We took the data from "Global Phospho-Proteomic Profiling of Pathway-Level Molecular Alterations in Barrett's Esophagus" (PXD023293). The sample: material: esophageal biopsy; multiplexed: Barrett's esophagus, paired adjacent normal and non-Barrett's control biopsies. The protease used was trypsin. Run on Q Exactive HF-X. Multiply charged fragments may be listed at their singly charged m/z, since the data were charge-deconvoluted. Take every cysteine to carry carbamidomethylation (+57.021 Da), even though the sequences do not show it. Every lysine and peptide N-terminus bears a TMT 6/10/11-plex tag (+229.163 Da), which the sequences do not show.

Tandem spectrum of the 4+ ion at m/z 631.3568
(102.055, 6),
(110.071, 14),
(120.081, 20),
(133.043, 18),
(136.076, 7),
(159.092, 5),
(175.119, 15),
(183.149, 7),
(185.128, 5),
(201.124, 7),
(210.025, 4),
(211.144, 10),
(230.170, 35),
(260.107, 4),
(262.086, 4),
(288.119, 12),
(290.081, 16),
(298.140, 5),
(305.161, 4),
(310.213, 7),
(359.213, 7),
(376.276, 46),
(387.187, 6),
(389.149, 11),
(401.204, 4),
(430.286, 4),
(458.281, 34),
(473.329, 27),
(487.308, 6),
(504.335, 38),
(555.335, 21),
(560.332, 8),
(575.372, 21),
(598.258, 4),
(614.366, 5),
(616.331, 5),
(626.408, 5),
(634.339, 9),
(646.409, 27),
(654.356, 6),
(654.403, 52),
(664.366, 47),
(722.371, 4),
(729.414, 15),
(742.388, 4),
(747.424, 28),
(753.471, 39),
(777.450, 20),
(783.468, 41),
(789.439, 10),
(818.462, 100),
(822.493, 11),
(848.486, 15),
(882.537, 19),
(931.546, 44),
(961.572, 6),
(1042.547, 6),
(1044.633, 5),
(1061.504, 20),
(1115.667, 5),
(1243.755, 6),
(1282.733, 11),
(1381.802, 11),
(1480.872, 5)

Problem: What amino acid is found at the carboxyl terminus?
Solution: Residue: lysine (K).

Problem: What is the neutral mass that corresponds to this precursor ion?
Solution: With 1.00728 as the proton mass, (m/z − 1.00728) × 4 = 2521.398 Da.

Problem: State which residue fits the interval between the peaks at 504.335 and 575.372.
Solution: Difference 71.037, in line with alanine (A) (residue mass 71.037).

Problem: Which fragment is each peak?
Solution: 102.055 -> immonium E; 110.071 -> immonium H; 133.043 -> immonium C(cam); 230.170 -> whole tag; 288.119 -> int(SEA); 359.213 -> b1+; 376.276 -> y1+; 387.187 -> int(VSEA); 389.149 -> int(VCE); 401.204 -> int(SEAI); 430.286 -> a2+; 458.281 -> b2+; 487.308 -> y2-NH3+; 504.335 -> y2+; 555.335 -> b3+; 575.372 -> y3+; 626.408 -> a4+; 646.409 -> y4+; 654.403 -> b4+; 753.471 -> b5+; 783.468 -> y5+; 882.537 -> y6+; 1042.547 -> b7+; 1282.733 -> y10+; 1381.802 -> y11+; 1480.872 -> y12+

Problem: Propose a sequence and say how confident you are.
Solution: EVPVVCEVVSEAIVHAAQK (confidence 99%)

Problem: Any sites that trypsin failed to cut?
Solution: No.

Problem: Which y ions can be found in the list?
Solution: y1, y2, y3, y4, y5, y6, y10, y11 and y12.

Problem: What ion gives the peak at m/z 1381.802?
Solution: Peak at m/z 1381.802, assigned y11+: the last 11 residues (VSEAIVHAAQK), charge 1+.

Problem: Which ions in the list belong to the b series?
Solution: b1, b2, b3, b4, b5 and b7.